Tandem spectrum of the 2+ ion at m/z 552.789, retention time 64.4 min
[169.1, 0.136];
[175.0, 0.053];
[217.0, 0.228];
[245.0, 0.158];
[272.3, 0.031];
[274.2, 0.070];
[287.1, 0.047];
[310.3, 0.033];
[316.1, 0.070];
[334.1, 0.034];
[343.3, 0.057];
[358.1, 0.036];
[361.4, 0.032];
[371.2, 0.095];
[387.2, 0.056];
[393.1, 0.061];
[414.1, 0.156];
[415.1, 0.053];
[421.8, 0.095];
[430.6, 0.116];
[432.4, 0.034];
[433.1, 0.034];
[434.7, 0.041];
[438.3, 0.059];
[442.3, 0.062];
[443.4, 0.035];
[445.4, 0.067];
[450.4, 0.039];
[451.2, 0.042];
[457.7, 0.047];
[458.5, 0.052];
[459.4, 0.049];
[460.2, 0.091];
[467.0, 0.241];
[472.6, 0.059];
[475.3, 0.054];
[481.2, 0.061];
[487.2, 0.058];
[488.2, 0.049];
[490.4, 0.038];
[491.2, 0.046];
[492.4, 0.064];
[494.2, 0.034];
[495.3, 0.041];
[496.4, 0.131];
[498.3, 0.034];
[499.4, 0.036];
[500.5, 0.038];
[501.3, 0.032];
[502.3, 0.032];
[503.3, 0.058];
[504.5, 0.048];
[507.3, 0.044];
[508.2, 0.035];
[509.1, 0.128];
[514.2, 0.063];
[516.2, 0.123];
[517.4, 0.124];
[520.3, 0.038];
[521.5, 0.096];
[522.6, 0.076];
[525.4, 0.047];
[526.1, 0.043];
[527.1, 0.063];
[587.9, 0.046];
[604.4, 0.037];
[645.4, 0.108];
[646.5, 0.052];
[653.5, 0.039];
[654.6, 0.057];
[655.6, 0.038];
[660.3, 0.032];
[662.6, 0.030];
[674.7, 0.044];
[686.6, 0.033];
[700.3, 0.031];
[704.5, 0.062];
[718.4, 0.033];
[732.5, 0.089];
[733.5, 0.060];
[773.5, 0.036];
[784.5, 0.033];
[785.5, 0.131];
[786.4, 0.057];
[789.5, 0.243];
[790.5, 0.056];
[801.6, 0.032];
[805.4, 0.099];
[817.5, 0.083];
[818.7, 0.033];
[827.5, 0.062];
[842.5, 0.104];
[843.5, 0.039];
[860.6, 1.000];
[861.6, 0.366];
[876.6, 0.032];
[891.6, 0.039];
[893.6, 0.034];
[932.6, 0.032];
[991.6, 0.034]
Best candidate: LMAGSEELVR
ID confidence: near certain, 99%
Molecular formula: C46H81N13O16S
Calculated mass: 1103.5645 Da
Matched intensity: 43%
Backbone bonds with an ion: 9 of 9
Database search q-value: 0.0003
From protein: Ureidoglycolate hydrolase (LOC123119505, A0A3B6MLC5)
Location: 188-197
Precursor neutral mass: 1103.563 Da
Order not fixed by the main ion series: none
Labelled peaks:
- 175.0: y(1)
- 217.0: a(2)
- 245.0: b(2)
- 274.2: y(2)
- 316.1: b(3)
- 387.2: y(3)
- 421.8: y(8)-H2O^2
- 442.3: b(5)-H2O
- 460.2: b(5)
- 496.4: y(9)^2
- 516.2: y(4)
- 645.4: y(5)
- 646.5: y(5) 13C
- 700.3: b(7)-H2O
- 718.4: b(7)
- 732.5: y(6)
- 789.5: y(7)
- 790.5: y(7) 13C
- 842.5: y(8)-H2O
- 860.6: y(8)
- 861.6: y(8) 13C
- 991.6: y(9)

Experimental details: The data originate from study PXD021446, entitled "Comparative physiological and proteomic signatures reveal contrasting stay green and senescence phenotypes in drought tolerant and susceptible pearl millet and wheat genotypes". The study's record names Triticum aestivum and [Pennisetum] glaucum subsp. monodii. Conditions of this sample: extract: total protein, SDS-PAGE pre-fractionated, in-gel tryptic digest. Protease for the digest: trypsin. Fragmentation was carried out by CID, with LTQ Orbitrap Elite as the instrument. Low-resolution MS/MS; allow 0.5 m/z on fragment masses.